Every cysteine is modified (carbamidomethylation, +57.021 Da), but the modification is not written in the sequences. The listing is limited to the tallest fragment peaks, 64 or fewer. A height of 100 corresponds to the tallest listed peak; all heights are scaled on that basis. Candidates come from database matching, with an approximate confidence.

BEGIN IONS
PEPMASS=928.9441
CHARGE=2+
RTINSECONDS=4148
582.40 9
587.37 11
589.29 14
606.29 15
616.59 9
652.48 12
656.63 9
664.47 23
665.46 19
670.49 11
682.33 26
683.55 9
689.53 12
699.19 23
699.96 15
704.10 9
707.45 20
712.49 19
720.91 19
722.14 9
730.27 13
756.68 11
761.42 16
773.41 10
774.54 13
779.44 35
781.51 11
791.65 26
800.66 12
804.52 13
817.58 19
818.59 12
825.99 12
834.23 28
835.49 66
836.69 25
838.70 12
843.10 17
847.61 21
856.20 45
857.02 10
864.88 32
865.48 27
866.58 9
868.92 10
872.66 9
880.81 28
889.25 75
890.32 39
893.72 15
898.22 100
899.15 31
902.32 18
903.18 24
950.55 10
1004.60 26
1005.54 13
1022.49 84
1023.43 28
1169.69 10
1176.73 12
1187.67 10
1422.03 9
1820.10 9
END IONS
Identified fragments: 587.37 is y5, 835.49 is y7 +FT, 950.55 is y8 +D, 779.44 is b7, 1022.49 is b9 +QD, 1169.69 is b10 +F, 856.20 is b15++, 670.49 is y6-H2O, 817.58 is y7-H2O, 761.42 is b7-H2O, 1004.60 is b9-H2O, 818.59 is y7-H2O iso1, 836.69 is y7 iso1, 1005.54 is b9-H2O iso1, 1023.43 is b9 iso1
Leading candidate: GLIDEVNQDFTGRINK and a calcium ion in place of two protons (+37.947 Da), position not fixed by the fragments (possible, 40%)

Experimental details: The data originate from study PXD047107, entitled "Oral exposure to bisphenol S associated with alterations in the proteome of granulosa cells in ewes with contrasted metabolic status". Organism: Ovis aries. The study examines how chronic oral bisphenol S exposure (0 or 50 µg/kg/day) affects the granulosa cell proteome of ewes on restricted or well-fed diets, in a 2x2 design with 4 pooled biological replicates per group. Experimental condition: strain: Ile-de-France; material: granulosa cells from preovulatory follicles; fraction: gel band 3. The proteins were cleaved with trypsin. Run on LTQ Orbitrap Velos. Expect fragment mass errors of up to 0.5 m/z.